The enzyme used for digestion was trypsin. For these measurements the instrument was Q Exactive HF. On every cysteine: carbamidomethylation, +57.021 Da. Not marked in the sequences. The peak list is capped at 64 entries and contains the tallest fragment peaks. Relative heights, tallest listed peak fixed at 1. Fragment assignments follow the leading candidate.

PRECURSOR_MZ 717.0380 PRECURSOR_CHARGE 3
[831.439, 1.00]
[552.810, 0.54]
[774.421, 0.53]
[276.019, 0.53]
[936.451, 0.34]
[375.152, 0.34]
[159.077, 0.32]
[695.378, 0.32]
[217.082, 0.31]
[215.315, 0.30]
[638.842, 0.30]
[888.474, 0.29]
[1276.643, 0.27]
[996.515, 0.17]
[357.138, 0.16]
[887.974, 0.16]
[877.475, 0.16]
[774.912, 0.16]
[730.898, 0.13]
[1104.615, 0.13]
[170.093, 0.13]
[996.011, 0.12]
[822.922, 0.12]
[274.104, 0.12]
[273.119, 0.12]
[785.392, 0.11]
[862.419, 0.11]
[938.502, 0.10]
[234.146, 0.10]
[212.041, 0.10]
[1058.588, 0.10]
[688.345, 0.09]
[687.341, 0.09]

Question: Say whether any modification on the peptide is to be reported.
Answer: No, there is none to report.

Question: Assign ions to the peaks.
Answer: 234.146 (y2) | 877.475 (y8) | 1104.615 (y10) | 552.810 (y10^2+) | 1276.643 (y12) | 638.842 (y12^2+) | 695.378 (y13^2+) | 730.898 (y14^2+) | 774.421 (y15^2+) | 831.439 (y16^2+) | 887.974 (y17^2+) | 938.502 (y18^2+) | 996.011 (y19^2+) | 159.077 (b2) | 274.104 (b3) | 375.152 (b4) | 822.922 (y16-17^2+) | 357.138 (b4-18) | 217.082 (DT internal) | 273.119 (NSA internal) | 888.474 (y17^2+ iso1) | 996.515 (y19^2+ iso1)

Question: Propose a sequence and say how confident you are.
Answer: {"SADTLNSAIGDARPGLQTFSK": "confident, 99%"}

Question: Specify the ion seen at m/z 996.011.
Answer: m/z 996.011: y19^2+, the last 19 residues (DTLNSAIGDARPGLQTFSK), charge 2+.

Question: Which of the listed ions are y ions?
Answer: y2, y8, y10, y12, y13, y14, y15, y16, y17, y18 and y19.